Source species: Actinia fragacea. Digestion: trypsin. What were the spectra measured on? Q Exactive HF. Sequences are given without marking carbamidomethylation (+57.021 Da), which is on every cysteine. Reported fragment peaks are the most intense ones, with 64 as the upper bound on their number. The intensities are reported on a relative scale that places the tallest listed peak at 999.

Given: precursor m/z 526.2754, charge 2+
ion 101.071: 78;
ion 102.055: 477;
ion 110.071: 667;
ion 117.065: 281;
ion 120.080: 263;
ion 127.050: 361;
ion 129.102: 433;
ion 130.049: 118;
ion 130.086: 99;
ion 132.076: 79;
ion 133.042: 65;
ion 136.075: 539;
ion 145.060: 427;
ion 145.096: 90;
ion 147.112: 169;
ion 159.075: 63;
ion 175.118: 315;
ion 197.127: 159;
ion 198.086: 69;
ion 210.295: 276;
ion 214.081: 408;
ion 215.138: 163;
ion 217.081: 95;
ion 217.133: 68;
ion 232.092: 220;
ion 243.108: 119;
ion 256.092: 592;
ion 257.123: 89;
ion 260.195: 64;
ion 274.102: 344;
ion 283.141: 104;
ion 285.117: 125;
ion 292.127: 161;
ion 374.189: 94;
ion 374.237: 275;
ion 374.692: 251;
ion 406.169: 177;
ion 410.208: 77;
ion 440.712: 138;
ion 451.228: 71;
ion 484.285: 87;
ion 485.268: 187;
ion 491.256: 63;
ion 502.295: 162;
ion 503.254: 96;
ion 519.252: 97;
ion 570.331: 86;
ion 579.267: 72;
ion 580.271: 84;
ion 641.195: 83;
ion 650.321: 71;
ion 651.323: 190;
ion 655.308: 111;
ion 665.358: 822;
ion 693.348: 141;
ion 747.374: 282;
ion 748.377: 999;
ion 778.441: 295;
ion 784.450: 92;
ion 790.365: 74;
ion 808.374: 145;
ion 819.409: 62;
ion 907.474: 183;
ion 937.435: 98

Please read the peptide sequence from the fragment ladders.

The precursor at m/z 526.2754 with charge 2+ has a neutral mass of 1050.536 Da.

y series, reading in from the C-terminus, initial value water plus a proton (19.018):
y1 147.112: +128.094 = K
y2 260.195: +113.083 = L/I
y3 374.237: +114.042 = N
y4 502.295: +128.058 = Q
y5 665.358: +163.063 = Y
y6 778.441: +113.083 = L/I
y7 907.474: +129.033 = E
What is left from the last y ion to MH+: 144.07 = a gap that could be G + S

The b ions, taken from the N-terminus, build up from a proton (1.007):
b2 145.060: +144.053 = a gap that could be G + S
b3 274.102: +129.042 = E

Sequence with mass gaps: [gap 144.053]ELYQNLK. L is written for L/I.

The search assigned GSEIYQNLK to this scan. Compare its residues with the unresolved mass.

The gap of 144.053 is GS, calculated 144.053.
Total: 1050.535 Da calculated, 1050.536 Da from the precursor.

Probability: 99%
Peak annotations: [(101.071, "immonium Q"), (102.055, "immonium E"), (117.065, "a2"), (127.050, "b2-H2O"), (129.102, "y1-H2O"), (130.086, "y1-NH3"), (136.075, "immonium Y"), (145.060, "b2"), (147.112, "y1"), (256.092, "b3-H2O"), (260.195, "y2"), (274.102, "b3"), (374.237, "y3"), (406.169, "int(YQN)"), (484.285, "y4-H2O"), (485.268, "y4-NH3"), (502.295, "y4"), (519.252, "int(IYQN)"), (665.358, "y5"), (778.441, "y6"), (907.474, "y7")]